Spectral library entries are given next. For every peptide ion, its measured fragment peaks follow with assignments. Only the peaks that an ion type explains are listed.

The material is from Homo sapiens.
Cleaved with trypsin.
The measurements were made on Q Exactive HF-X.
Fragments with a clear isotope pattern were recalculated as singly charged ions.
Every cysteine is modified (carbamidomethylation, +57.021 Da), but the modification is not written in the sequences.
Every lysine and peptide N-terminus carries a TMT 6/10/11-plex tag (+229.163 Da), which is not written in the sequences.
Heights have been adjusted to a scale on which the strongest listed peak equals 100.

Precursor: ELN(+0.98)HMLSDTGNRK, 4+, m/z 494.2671
#1 104.05[12] = imm M
#2 110.07[95] = imm H
#3 230.17[50] = cleaved tag
#4 331.22[6] = a_1
#5 359.21[22] = b_1
#6 376.28[19] = y_1
#7 394.23[4] = y_5-NH3²⁺
#8 444.30[4] = a_2
#9 472.30[16] = b_2
#10 551.31[4] = y_8-H2O²⁺
#11 587.32[100] = b_3
#12 629.39[4] = y_3-NH3
#13 686.41[7] = y_4-NH3
#14 696.39[63] = a_4
#15 706.37[29] = b_4-H2O
#16 724.38[91] = b_4
#17 804.49[77] = y_5
#18 855.42[7] = b_5
#19 902.49[3] = y_6-NH3
#20 919.52[7] = y_6
#21 989.52[5] = y_7-NH3
#22 1006.55[45] = y_7
#23 1102.61[3] = y_8-NH3
#24 1119.63[83] = y_8
#25 1233.65[5] = y_9-NH3
#26 1250.67[78] = y_9
#27 1387.73[6] = y_10
#28 1974.05[47] = parent
Posterior probability: 0.99

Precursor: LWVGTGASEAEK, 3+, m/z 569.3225
#1 102.05[15] = imm E
#2 159.09[6] = imm W
#3 230.17[78] = cleaved tag
#4 315.26[7] = a_1
#5 343.25[24] = b_1
#6 376.28[100] = y_1
#7 505.32[31] = y_2
#8 576.36[35] = y_3
#9 600.41[9] = a_3
#10 628.40[17] = b_3
#11 685.42[15] = b_4
#12 705.40[8] = y_4
#13 768.46[6] = b_5-H2O
#14 786.47[7] = b_5
#15 792.43[7] = y_5
#16 843.49[16] = b_6
Posterior probability: 0.99